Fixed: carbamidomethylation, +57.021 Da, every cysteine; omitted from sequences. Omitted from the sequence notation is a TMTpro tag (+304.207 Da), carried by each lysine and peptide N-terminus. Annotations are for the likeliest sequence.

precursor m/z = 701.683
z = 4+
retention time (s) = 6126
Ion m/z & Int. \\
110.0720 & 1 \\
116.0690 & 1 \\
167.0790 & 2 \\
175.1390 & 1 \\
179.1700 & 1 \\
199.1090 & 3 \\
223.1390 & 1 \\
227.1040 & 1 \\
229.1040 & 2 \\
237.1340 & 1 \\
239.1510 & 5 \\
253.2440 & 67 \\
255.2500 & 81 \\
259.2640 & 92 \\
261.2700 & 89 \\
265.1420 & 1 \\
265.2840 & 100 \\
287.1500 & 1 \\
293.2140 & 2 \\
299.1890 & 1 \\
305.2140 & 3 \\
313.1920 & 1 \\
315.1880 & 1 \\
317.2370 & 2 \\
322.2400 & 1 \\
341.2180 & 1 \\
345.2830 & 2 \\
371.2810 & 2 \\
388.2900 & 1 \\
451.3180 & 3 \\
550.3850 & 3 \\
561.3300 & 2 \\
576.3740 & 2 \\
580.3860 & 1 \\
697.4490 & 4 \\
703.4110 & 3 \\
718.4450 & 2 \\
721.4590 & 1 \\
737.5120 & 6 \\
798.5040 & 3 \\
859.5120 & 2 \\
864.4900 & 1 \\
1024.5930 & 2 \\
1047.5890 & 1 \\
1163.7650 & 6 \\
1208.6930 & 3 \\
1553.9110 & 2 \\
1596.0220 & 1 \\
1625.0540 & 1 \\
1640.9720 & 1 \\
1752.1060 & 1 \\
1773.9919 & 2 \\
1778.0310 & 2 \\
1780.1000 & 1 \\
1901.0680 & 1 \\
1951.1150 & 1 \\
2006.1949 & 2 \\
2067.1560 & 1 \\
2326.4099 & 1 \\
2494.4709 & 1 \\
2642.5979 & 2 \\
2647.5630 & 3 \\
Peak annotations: y1 = 451.3180, y2 = 550.3850, y3 = 697.4490, y4 = 798.5040, y6 = 1024.5930, y9 = 1640.9720, b1 = 737.5120, b6 = 1596.0220, b8 = 1780.1000, b10 = 2006.1949, a8 = 1752.1060, tag ion = 305.2140
Possible identities: {"KPTLDKPSPETFVK": 0.90}
Mods: only the fixed ones
Calculated mass: 2802.7001 Da
Matched intensity: 6%
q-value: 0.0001
Organism: Cricetulus griseus
Residues whose order the peaks leave open: P2-D5, P7-S8, P9-E10

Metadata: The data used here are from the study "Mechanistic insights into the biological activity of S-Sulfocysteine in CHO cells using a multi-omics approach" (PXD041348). The sample originates from Cricetulus griseus. The sample: run type: fraction series; strain: CHO-K1 GS; material: cells; extract: tryptic peptides, high pH reversed-phase fraction; fraction: fraction 4. The protein sample was treated with trypsin for digestion. The instrument used was timsTOF Pro.